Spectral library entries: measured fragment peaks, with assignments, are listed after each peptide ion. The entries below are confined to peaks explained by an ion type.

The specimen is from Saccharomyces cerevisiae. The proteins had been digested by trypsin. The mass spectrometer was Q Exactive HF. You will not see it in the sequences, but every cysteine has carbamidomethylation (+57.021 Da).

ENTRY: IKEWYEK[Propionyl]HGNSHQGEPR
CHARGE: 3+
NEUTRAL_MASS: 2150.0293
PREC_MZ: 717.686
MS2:
110.07 | 20.0 immonium H
136.08 | 16.7 immonium Y
175.12 | 21.8 y1
242.19 | 17.6 b2
272.17 | 100.0 y2
371.23 | 20.0 b3
458.24 | 17.5 y4
586.29 | 29.0 y5
723.35 | 13.1 y6
810.39 | 18.1 y7
924.42 | 14.4 y8
946.42 | 12.7 y15-H2O++
955.44 | 32.5 y15++
981.45 | 87.1 y9
1118.51 | 87.3 y10
1302.63 | 48.3 y11
1594.73 | 57.5 y13
1763.78 | 18.2 y14-NH3
1780.81 | 64.9 y14
1891.84 | 37.5 y15-H2O
END
Confidence: 90%